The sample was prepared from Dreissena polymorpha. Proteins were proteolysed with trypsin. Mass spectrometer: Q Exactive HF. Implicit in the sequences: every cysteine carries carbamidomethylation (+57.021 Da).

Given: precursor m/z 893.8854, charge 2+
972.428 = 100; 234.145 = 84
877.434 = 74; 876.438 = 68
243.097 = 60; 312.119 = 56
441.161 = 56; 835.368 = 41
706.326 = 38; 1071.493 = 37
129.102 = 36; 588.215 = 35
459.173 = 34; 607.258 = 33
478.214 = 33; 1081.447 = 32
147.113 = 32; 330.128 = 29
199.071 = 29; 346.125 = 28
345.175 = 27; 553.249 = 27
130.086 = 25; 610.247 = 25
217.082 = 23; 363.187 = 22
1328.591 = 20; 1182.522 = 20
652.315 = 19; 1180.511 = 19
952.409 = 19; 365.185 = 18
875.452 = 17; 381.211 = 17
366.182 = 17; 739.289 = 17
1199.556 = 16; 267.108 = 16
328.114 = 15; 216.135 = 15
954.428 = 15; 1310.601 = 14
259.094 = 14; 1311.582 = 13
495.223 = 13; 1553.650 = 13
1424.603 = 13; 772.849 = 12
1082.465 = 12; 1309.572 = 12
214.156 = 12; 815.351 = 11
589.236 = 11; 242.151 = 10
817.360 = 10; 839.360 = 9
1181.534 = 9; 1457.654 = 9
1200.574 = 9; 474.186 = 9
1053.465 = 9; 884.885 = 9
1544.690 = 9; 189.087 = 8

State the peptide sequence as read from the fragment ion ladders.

With m/z 893.8854 and charge 2+, the precursor has a neutral mass of 1785.756 Da.

Reading the y ions from the C-terminus, with water plus a proton (19.018) as the start:
y1 147.113: +128.095 = K
y2 234.145: +87.032 = S
y3 363.187: +129.042 = E
y4 478.214: +115.027 = D
y5 607.258: +129.044 = E
y6 706.326: +99.068 = V
y7 835.368: +129.042 = E
y8 972.428: +137.060 = H
y9 1071.493: +99.065 = V
y10 1199.556: +128.063 = Q
y11 1328.591: +129.035 = E
From the last y ion to the intact peptide (MH+): 458.17 = residues not identified by this step

Take a proton (1.007) as the start and read the b series from the N-terminus:
b2 243.097: +242.090 = a gap, perhaps N + Q
b3 330.128: +87.031 = S
b4 459.173: +129.045 = E
b5 588.215: +129.042 = E
b7 815.351: +227.136 = a gap, perhaps A + R, or L/I + N, or Q + V
b8 952.409: +137.058 = H
b9 1081.447: +129.038 = E
b10 1180.511: +99.064 = V
b11 1309.572: +129.061 = E

So far the sequence reads <gap 242.090>SEEQVHEVEDESK, with masses in place of the unread parts.

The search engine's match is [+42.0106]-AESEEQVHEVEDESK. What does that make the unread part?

- [+42.0106]-AE: calculated 242.090, observed 242.090
Its calculated mass is 1785.754 Da, and the precursor gives 1785.756.

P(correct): 99%
Peak labels: 972.43 y8+; 234.15 y2+; 243.10 b2+; 312.12 b3-H2O+; 441.16 b4-H2O+; 835.37 y7+; 706.33 y6+; 1071.49 y9+; 129.10 y1-H2O+; 588.22 b5+; 459.17 b4+; 607.26 y5+; 478.21 y4+; 1081.45 b9+; 147.11 y1+; 330.13 b3+; 199.07 int. ES-H2O; 346.13 int. ESE; 345.18 y3-H2O+; 130.09 y1-NH3+; 217.08 int. ES; 363.19 y3+; 1328.59 y11+; 1182.52 y10-NH3+; 1180.51 b10+; 952.41 b8+; 1199.56 y10+; 267.11 int. HE; 328.11 int. ESE-H2O; 216.14 y2-H2O+; 954.43 y8-H2O+; 1310.60 y11-H2O+; 259.09 int. EE; 1311.58 y11-NH3+; 495.22 int. HEVE; 772.85 y13++; 1309.57 b11+; 815.35 b7+; 817.36 y7-H2O+; 1181.53 y10-H2O+; 1457.65 y12+; 474.19 int. SEEQ; 884.89 parent-H2O++; 1544.69 y13+; 189.09 int. ES-CO